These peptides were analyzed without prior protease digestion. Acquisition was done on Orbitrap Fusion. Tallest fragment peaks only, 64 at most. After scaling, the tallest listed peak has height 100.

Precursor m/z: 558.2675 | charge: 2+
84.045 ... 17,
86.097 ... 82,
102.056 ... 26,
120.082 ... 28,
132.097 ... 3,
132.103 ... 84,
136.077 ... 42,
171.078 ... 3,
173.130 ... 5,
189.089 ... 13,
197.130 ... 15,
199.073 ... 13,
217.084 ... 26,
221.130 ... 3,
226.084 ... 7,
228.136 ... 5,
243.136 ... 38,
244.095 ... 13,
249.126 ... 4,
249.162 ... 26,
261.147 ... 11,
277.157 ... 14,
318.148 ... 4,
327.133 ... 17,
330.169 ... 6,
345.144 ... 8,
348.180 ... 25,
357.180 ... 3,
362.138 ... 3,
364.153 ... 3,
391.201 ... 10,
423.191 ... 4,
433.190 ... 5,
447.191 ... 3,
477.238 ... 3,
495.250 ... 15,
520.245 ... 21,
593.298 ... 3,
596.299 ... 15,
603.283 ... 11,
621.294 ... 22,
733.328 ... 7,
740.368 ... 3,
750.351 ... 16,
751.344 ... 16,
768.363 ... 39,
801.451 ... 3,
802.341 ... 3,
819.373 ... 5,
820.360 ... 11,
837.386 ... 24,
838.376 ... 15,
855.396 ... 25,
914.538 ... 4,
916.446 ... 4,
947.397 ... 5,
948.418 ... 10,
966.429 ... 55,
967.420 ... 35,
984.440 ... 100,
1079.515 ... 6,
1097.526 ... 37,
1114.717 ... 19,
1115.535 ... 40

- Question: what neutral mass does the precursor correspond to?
  Computed: 1114.520 Da. Method: (m/z − 1.00728) × 2.

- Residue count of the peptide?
  9 residues long.

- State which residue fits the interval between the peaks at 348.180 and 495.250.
  Gap 147.070: phenylalanine (F), residue mass 147.068.

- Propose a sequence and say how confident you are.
  - YLNETFSEL	99%

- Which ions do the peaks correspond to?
  84.045 immonium E-H2O, 86.097 immonium L/I, 102.056 immonium E, 120.082 immonium F, 132.103 y(1), 136.077 immonium Y, 189.089 int SE-CO, 199.073 int SE-H2O, 217.084 int SE, 221.130 int TF-CO, 226.084 int NE-H2O, 228.136 int LN, 243.136 y(2)-H2O, 244.095 int NE, 249.126 int TF, 249.162 a(2), 261.147 y(2), 277.157 b(2), 327.133 int NET-H2O, 330.169 y(3)-H2O, 345.144 int NET, 348.180 y(3), 357.180 int LNE, 364.153 int FSE, 391.201 b(3), 477.238 y(4)-H2O, 495.250 y(4), 520.245 b(4), 593.298 a(5), 596.299 y(5), 603.283 b(5)-H2O, 621.294 b(5), 740.368 a(6), 750.351 b(6)-H2O, 768.363 b(6), 837.386 b(7)-H2O, 838.376 b(7)-NH3, 855.396 b(7), 966.429 b(8)-H2O, 967.420 b(8)-NH3, 984.440 b(8), 1115.535 precursor

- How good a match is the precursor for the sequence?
  Calculated m/z 558.2664 implies an error of +2.0 ppm.